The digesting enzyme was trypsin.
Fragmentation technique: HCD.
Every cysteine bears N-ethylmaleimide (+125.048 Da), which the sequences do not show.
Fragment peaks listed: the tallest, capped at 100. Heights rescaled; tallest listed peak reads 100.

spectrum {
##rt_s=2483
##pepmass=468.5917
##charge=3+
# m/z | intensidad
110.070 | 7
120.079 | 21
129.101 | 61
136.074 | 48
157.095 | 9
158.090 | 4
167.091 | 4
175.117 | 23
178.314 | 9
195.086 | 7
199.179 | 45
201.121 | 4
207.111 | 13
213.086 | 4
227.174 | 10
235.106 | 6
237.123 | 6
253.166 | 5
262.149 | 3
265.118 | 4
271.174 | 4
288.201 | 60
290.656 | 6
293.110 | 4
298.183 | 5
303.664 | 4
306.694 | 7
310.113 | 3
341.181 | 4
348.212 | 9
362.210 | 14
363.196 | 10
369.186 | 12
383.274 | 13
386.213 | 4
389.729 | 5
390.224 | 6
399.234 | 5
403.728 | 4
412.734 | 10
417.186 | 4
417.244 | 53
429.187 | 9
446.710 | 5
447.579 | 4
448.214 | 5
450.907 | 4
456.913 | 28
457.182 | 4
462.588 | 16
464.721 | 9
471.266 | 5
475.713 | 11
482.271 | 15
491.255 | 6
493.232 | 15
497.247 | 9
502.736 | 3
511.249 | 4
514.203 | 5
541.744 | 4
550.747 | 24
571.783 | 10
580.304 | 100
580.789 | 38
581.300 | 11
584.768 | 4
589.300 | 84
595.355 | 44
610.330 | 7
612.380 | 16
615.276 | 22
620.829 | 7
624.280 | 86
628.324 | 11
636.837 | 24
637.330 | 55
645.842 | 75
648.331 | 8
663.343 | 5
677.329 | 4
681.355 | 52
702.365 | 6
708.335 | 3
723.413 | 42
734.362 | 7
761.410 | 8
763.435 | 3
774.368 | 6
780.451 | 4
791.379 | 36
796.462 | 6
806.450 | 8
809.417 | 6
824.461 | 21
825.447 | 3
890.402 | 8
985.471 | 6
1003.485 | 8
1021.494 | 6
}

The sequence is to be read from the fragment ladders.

A neutral mass of 1402.753 Da follows from the precursor at m/z 468.5917 with charge 3+.

Stepping through the y ions from the C-terminus, beginning from water plus a proton (19.018):
y1 175.117: +156.099 = R
y2 288.201: +113.084 = L/I
y3 417.244: +129.043 = E
y4 580.304: +163.060 = Y
y5 681.355: +101.051 = T
y6 809.417: +128.062 = Q
y8 1021.494: +212.077 = perhaps D + P (order unknown)
What remains between the final y ion and the whole peptide (MH+)? 382.27 = residues left unassigned

b series (read from the N-terminus; start 1.007, a proton):
b2 227.174: +226.167 = a mass that would fit L/I + L/I
b3 383.274: +156.100 = R
b5 595.355: +212.081 = perhaps D + P (order unknown)
b6 723.413: +128.058 = Q
b7 824.461: +101.048 = T

Result: <gap 226.167>R<gap 212.081>QTYELR, incomplete where a mass is shown. L = Leu or Ile.

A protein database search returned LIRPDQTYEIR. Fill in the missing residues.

LI accounts for the 226.167 gap (calc. 226.168).
PD accounts for the 212.081 gap (calc. 212.080).
The whole peptide comes to 1402.757 Da, against 1402.753 measured.

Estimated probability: 99%
Peaks accounted for: 175.117: y1 | 288.201: y2 | 417.244: y3 | 580.304: y4 | 290.656: y4++ | 681.355: y5 | 341.181: y5++ | 809.417: y6 | 1021.494: y8 | 511.249: y8++ | 589.300: y9++ | 645.842: y10++ | 227.174: b2 | 383.274: b3 | 595.355: b5 | 298.183: b5++ | 723.413: b6 | 362.210: b6++ | 824.461: b7 | 412.734: b7++ | 158.090: y1-NH3 | 271.174: y2-NH3 | 399.234: y3-H2O | 663.343: y5-H2O | 1003.485: y8-H2O | 502.736: y8-NH3++ | 580.789: y9-NH3++ | 636.837: y10-H2O++ | 637.330: y10-NH3++ | 806.450: b7-H2O | 403.728: b7-H2O++ | 199.179: a2 | 796.462: a7 | 462.588: precursor-H2O+++ | 213.086: int(PD) | 237.123: int(TY-CO) | 265.118: int(TY) | 369.186: int(RPD) | 482.271: int(IRPD) | 497.247: int(RPDQ) | 136.074: Imm-Y